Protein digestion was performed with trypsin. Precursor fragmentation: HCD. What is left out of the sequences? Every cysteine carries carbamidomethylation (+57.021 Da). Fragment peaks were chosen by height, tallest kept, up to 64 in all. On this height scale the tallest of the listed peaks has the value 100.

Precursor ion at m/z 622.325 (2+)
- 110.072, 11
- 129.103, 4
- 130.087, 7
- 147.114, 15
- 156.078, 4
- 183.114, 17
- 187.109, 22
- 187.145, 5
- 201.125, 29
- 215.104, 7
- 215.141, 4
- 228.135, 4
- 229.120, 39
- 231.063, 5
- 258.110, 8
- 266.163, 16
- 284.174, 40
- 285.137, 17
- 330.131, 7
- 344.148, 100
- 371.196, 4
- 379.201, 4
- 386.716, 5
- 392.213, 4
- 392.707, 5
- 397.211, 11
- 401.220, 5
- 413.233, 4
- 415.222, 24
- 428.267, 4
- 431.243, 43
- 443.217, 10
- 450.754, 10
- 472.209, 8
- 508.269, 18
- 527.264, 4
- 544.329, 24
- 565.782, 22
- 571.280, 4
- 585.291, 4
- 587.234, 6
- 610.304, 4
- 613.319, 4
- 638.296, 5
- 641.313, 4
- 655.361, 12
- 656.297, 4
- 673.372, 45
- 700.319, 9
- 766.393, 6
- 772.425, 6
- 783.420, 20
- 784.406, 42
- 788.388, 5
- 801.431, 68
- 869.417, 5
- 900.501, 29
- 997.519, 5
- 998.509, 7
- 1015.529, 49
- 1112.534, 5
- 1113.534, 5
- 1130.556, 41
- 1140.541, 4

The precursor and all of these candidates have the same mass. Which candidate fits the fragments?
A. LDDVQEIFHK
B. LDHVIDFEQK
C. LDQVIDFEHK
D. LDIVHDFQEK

Pick A, LDDVQEIFHK. Compare the matched b and y ions: 18 for A, 6 for B, 8 for C and 6 for D.

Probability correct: 0.99
Peak labels: b3 (344.15), y6 (801.43), y8 (1015.53), y5 (673.37), y3 (431.24), y6-NH3 (784.41), y9 (1130.56), y2 (284.17), b2 (229.12), a2 (201.13), y7 (900.50), y4 (544.33), a4 (415.22), y9^2 (565.78), int(DV-CO) (187.11), y6-H2O (783.42), y8^2 (508.27), int(FH) (285.14), y2-H2O (266.16), y1 (147.11), y5-H2O (655.36), imm(H) (110.07), y7^2 (450.75), b4 (443.22), b6 (700.32), int(DVQE) (472.21), int(QE) (258.11), int(DDV) (330.13), y1-NH3 (130.09), y8-NH3 (998.51), int(DV) (215.10), y6^2 (401.22), y6-NH3^2 (392.71), y9-NH3 (1113.53), int(DD) (231.06), y8-H2O (997.52), b5 (571.28), y6-H2O^2 (392.21), y1-H2O (129.10), int(QEI) (371.20), precursor-H2O^2 (613.32), y3-H2O (413.23), int(EIFH) (527.26), int(VQ) (228.14)